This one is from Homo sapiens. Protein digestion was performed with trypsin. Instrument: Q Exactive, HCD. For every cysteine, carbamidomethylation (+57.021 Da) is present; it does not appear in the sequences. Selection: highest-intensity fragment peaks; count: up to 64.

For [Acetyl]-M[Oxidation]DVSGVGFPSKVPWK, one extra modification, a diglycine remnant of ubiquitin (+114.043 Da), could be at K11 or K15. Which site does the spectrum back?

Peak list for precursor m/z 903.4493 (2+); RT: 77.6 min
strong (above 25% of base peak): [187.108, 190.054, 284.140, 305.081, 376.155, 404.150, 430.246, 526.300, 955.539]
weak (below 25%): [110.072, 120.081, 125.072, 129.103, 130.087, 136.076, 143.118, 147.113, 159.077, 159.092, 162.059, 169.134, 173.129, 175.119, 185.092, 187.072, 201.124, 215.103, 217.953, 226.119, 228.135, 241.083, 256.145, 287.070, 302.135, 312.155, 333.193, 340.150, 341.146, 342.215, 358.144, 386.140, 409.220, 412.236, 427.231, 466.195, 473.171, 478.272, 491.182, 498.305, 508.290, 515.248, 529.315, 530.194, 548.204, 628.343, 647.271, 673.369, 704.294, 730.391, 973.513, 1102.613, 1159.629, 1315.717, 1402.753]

K11 accounts for y2 at 333.193, y3 at 430.246 and y4 at 529.315, which K15 cannot do. The site is K11, and the peptide is written [Acetyl]-M[Oxidation]DVSGVGFPSK[GG]VPWK.

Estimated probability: 99%
Explained peaks: imm(F) 120.081, y1-H2O 129.103, y1-NH3 130.087, y1 147.113, imm(W) 159.092, a1 162.059, int. PS 185.092, int. VS 187.108, b1 190.054, int. DV 215.103, b2-CH4SO 241.083, int. PW-CO 256.145, int. PW 284.140, b2-H2O 287.070, int. DVS 302.135, b2 305.081, y2 333.193, b3-CH4SO 340.150, int. K[GG]V 342.215, a3 376.155, b3-H2O 386.140, b3 404.150, int. PSK[GG]-H2O 409.220, y3-H2O 412.236, int. PSK[GG] 427.231, y3 430.246, b4-H2O 473.171, y7^2+ 478.272, b4 491.182, int. PSK[GG]V 526.300, y4 529.315, b5-H2O 530.194, b5 548.204, b6 647.271, b7 704.294, y7 955.539, y8 1102.613, y9 1159.629, y11 1315.717, y12 1402.753